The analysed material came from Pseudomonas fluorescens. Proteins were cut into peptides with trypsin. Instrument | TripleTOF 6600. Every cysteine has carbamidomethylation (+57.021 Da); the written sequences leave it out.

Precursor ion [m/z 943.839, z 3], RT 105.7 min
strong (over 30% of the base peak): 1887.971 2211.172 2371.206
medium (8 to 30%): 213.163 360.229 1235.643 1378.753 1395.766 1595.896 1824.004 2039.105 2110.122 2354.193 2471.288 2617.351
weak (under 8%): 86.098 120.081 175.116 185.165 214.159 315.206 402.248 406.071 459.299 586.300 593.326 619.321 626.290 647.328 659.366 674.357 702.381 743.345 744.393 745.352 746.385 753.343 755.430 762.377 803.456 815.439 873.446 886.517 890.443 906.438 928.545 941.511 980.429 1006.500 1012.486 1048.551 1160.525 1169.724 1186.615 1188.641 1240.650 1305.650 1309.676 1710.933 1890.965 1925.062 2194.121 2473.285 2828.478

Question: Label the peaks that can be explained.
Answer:
immonium L/I 86.098
immonium F 120.081
y1 175.116
a2 185.165
b2 213.163
b3 360.229
b4 459.299
internal-PGPLLD 593.326
b5 619.321
y6 803.456
b9 1006.500
y22^2 1235.643
y12-NH3 1378.753
y12 1395.766
y14 1595.896
y15 1710.933
y16 1824.004
y17 1925.062
y18 2039.105
y19 2110.122
y20-NH3 2194.121
y20 2211.172
y21-NH3 2354.193
y21 2371.206
y23 2617.351

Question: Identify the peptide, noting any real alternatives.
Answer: VLFVCTANTLDSIPGPLLDRMEVIR
How sure: very strong
Alternatives: -

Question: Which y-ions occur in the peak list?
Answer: y1, y6, y12, y14, y15, y16, y17, y18, y19, y20, y21, y22 and y23.

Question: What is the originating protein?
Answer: Lon protease (lon, A0ABY1TD78), residues 503 to 527 (shared; other genes: 4).